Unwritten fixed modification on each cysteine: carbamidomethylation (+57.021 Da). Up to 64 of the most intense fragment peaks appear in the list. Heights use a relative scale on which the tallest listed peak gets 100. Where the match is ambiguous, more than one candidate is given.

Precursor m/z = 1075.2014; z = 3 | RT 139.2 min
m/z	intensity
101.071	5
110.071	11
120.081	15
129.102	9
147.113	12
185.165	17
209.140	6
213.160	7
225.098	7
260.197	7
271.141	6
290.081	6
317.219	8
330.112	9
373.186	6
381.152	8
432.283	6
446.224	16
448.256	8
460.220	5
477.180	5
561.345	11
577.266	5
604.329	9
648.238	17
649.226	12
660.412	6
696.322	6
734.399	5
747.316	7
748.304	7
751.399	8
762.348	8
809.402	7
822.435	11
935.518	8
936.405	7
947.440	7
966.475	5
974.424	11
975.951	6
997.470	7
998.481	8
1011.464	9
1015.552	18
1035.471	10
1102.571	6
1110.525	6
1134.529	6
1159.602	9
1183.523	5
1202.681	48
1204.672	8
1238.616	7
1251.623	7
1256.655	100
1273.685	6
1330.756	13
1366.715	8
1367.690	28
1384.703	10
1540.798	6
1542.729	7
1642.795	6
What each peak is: 110.071: immonium H; 120.081: immonium F; 129.102: y(1)-H2O; 147.113: y(1); 185.165: a(2); 213.160: b(2); 260.197: y(2); 381.152: int. DHGA; 432.283: y(4); 604.329: y(6); 734.399: y(15) 2+; 751.399: y(7); 822.435: y(8); 935.518: y(9); 936.405: b(9); 947.440: b(17) 2+; 975.951: b(18) 2+; 1011.464: b(19) 2+; 1035.471: b(10); 1202.681: y(12); 1367.690: y(26)-H2O 2+; 1542.729: b(14)
Best hit: VIDSGPN[Deamidated]DHVFVNFVDHGAPGIIAFGDATLK
Estimated confidence: 90%
Other candidates: none found
Modified residues: deamidation on N7
Formula: C147H219N37O45
Precursor mass error: -5.0 ppm
Bond coverage: 15 of 30
Order not fixed by the main ion series: V1-I2, D3-H9, F11-F14, V15-D16, P20-I22, G26-D27, A28-T29

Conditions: Sample: Dreissena rostriformis bugensis. Sample conditions: material: digestive gland. The digest was prepared with trypsin. Tandem mass spectra were obtained on Q Exactive HF-X.